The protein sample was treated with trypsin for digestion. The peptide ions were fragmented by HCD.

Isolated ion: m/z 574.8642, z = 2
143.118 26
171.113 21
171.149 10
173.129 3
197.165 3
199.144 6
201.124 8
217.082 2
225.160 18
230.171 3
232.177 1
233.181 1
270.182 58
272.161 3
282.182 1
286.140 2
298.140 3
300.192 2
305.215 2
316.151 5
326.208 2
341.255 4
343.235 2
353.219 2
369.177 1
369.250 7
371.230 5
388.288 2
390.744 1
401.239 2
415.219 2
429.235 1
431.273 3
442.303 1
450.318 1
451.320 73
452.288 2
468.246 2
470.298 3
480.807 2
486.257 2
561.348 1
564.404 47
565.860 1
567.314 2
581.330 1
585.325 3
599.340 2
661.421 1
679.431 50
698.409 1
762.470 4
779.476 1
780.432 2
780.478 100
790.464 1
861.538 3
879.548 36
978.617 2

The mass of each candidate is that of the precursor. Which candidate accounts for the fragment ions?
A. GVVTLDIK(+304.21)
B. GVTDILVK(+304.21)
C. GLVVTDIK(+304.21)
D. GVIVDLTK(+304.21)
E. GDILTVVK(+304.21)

C fits best.

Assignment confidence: 0.99
Assignments:
  143.12 a2
  171.11 b2
  171.15 VV-CO internal
  173.13 VT-CO internal
  199.14 VV internal
  201.12 VT internal
  217.08 TD internal
  270.18 b3
  282.18 VVT-H2O internal
  298.14 VTD-H2O internal
  300.19 VVT internal
  305.22 tag ion
  316.15 VTD internal
  341.26 a4
  369.25 b4
  390.74 y4^2
  415.22 VVTD internal
  429.24 VTDI internal
  431.27 y5-H2O^2
  442.30 a5
  451.32 y1
  452.29 b5-H2O
  470.30 b5
  480.81 y6-H2O^2
  564.40 y2
  565.86 prec-H2O^2
  567.31 b6-H2O
  585.33 b6
  661.42 y3-H2O
  679.43 y3
  698.41 b7
  762.47 y4-H2O
  780.48 y4
  861.54 y5-H2O
  879.55 y5
  978.62 y6